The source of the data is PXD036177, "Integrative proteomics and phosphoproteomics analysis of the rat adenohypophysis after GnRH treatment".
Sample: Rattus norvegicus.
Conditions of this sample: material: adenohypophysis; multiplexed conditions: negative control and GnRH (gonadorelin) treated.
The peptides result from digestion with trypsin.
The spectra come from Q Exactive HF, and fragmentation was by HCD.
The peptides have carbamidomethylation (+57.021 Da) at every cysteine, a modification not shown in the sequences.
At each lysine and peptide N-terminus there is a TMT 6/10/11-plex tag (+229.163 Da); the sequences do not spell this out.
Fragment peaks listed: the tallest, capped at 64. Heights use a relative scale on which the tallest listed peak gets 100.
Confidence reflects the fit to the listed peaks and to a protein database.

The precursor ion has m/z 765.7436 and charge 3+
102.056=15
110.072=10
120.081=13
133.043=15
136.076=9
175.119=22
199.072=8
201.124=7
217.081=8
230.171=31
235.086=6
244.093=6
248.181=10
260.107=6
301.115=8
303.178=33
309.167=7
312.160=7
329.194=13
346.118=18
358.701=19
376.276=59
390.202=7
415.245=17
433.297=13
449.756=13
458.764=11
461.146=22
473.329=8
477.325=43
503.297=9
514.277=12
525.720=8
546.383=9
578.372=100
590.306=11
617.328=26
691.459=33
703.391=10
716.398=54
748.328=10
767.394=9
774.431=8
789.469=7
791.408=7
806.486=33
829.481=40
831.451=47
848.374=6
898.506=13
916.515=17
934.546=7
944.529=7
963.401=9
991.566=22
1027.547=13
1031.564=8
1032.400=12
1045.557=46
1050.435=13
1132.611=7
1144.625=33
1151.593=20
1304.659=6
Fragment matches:
  376.276 y_1
  477.325 y_2
  578.372 y_3
  691.459 y_4
  806.486 y_5
  934.546 y_6
  991.566 y_7
  1151.593 y_8
  390.202 b_1
  617.328 b_3
  716.398 b_4
  829.481 b_5
  916.515 b_6
  1045.557 b_7
  1144.625 b_8
  1304.659 b_9
  898.506 b_6-H2O
  1027.547 b_7-H2O
  199.072 int. SE-H2O
  201.124 int. LS
  217.081 int. SE
  244.093 int. QD
  260.107 int. VC
  301.115 int. GQD
  346.118 int. CGQ
  461.146 int. CGQD
  102.056 imm E
  133.043 imm C(cam)
  230.171 tag ion
Best candidate: CINVLSEVCGQDITTK (prob. 0.99)
Modifications: only the fixed ones
Molecular formula: C91[13C]8H169N23[15N]2O32S2
Theoretical neutral mass: 2294.2016 Da
Error: +3.2 ppm
Intensity explained: 63%
Source protein: Protein phosphatase 2 scaffold subunit A alpha (Ppp2r1a, A0ABK0M661)
Residues: 504-519
Species: Rattus norvegicus
Measured neutral mass: 2294.209 Da
Stretches of unproven order: I2-N3